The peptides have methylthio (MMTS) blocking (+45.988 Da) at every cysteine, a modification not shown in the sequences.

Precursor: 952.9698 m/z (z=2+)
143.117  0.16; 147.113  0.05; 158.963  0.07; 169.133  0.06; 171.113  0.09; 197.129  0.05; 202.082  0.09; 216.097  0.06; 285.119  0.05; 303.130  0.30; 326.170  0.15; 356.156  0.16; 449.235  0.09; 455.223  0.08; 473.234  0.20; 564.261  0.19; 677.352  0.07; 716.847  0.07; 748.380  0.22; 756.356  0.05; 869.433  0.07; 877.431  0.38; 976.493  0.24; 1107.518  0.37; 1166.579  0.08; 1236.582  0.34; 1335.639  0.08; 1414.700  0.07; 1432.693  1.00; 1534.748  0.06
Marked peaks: {"147.113": "y(1) +K", "449.235": "y(4) +SSQ", "564.261": "y(5) +D", "677.352": "y(6) +L", "748.380": "y(7) +A", "877.431": "y(8) +E", "976.493": "y(9) +V", "1107.518": "y(10) +M", "1236.582": "y(11) +E", "1335.639": "y(12) +V", "1432.693": "y(13) +P", "716.847": "y(13)²⁺", "171.113": "b(2) +AV", "473.234": "b(5) +SNT", "1414.700": "y(13)-H2O", "455.223": "b(5)-H2O", "143.117": "a(2)", "169.133": "internal PV-CO", "197.129": "internal PV", "202.082": "internal SN", "216.097": "internal NT", "285.119": "internal SNT-H2O", "303.130": "internal SNT", "326.170": "internal PVE"}
Best match: AVSNTPVEMVEALDSSQK
Assignment confidence: 99%
Not ruled out: none in contention
Intensity explained: 90%
Protein's organism: Saccharomyces cerevisiae
Precursor neutral mass: 1903.925 Da
Stretches of unproven order: A1-V2, S3-T5, S15-Q17

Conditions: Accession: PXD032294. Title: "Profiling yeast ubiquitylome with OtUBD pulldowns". The specimen is from Saccharomyces cerevisiae. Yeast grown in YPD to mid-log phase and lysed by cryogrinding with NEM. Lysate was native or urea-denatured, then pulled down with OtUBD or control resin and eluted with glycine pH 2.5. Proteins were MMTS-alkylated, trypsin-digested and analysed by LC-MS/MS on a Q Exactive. The sample: material: whole cell lysate, affinity pulldown eluate; medium: YPD; time: mid-exponential phase. Enzyme used for proteolysis: trypsin. Note that the instrument was Q Exactive.